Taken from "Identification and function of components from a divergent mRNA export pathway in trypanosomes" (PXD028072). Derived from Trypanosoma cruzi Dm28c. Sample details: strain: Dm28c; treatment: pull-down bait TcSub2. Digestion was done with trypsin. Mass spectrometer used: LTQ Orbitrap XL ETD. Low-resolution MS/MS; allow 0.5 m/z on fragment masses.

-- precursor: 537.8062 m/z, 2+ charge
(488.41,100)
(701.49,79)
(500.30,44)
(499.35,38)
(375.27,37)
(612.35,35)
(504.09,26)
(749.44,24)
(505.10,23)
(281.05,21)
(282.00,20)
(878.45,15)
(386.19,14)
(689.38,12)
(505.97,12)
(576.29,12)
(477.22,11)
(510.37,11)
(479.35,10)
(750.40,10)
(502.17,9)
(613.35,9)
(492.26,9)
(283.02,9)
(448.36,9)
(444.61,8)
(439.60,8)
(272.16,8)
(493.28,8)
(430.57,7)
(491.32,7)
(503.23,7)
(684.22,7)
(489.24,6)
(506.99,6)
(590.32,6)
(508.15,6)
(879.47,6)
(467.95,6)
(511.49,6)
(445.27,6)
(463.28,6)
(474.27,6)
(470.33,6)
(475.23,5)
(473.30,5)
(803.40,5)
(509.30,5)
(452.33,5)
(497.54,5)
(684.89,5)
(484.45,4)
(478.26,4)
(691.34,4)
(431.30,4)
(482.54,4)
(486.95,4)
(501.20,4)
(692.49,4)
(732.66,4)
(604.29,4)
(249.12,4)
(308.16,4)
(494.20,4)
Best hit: VPEHLLNPR
Match probability: 99%
Other contenders: none in contention
Modifications: none
Precursor mass error: -0.3 ppm
Backbone bonds with an ion: 7 of 8
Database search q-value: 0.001
Protein: phosphoenolpyruvate carboxykinase (ATP) (TCDM_05454, V5BN69)
Location: 468-476
Taxon: Trypanosoma cruzi
Observed mass: 1073.598 Da
Peak assignments: 272.16 y2, 386.19 y3, 499.35 y4, 612.35 y5, 749.44 y6, 375.27 y6++, 878.45 y7, 488.41 y8++, 463.28 b4, 576.29 b5, 689.38 b6, 803.40 b7, 479.35 y8-H2O++, 308.16 b3-H2O, 445.27 b4-H2O, 613.35 y5 13C, 750.40 y6 13C, 879.47 y7 13C